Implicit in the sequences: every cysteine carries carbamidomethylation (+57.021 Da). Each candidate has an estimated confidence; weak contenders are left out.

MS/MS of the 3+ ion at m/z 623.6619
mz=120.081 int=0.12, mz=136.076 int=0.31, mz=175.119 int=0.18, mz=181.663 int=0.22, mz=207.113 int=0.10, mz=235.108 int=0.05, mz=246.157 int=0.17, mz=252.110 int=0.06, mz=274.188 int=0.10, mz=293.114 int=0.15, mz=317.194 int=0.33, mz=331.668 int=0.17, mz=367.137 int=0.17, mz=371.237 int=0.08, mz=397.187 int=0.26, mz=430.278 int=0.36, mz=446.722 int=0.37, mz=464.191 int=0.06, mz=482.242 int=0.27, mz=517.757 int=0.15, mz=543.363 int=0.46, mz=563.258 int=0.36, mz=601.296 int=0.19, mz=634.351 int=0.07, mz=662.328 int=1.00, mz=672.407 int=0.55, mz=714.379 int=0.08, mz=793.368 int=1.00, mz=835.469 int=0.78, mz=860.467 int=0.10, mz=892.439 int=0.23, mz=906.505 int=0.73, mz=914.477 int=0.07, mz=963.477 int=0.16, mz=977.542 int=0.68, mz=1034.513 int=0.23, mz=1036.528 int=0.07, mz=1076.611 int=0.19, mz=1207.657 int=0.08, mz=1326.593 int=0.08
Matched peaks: y1 +R 175.12; y2 +A 246.16; y3 +A 317.19; y4 +L 430.28; y5 +L 543.36; y6 +E 672.41; y7 +Y 835.47; y8 +A 906.51; y9 +A 977.54; y10 +V 1076.61; y11 +M 1207.66; b2 +HN 252.11; b3 +D 367.14; b4 +P 464.19; b5 +V 563.26; b6 +V 662.33; b6++ 331.67; b7 +M 793.37; b7++ 397.19; b8 +V 892.44; b8++ 446.72; b9 +A 963.48; b9++ 482.24; b10 +A 1034.51; b10++ 517.76; internal AY-CO 207.11; internal AY 235.11; internal YE 293.11; Imm-Y 136.08
Likeliest peptide: HNDPVVMVAAYELLAAR - almost certain
Modified residues: none
Chemical formula: C83H133N23O24S
Theoretical neutral mass: 1867.9615 Da
Mass error: +1.3 ppm
Share of listed intensity explained: 89%
Backbone bonds with an ion: 15 of 16
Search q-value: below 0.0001
Protein match: 4-hydroxy-3-methylbut-2-en-1-yl diphosphate synthase (flavodoxin) (ispG, P9WKG3)
Residues: 192-208
Order not shown by the fragments: H1-N2

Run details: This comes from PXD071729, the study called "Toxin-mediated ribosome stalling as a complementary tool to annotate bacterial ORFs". The sample was obtained from Mycobacterium tuberculosis H37Rv. The study uses induction of the ribosome-stalling toxin VapC4 in Mycobacterium tuberculosis to find newly synthesized proteins and help annotate open reading frames. A vapC4 expression plasmid was induced (or not) with anhydrotetracycline in a parental strain and a vapBC4 deletion strain, and nascent proteins were labelled and enriched. The sample was digested using trypsin. Instrument | Orbitrap Eclipse.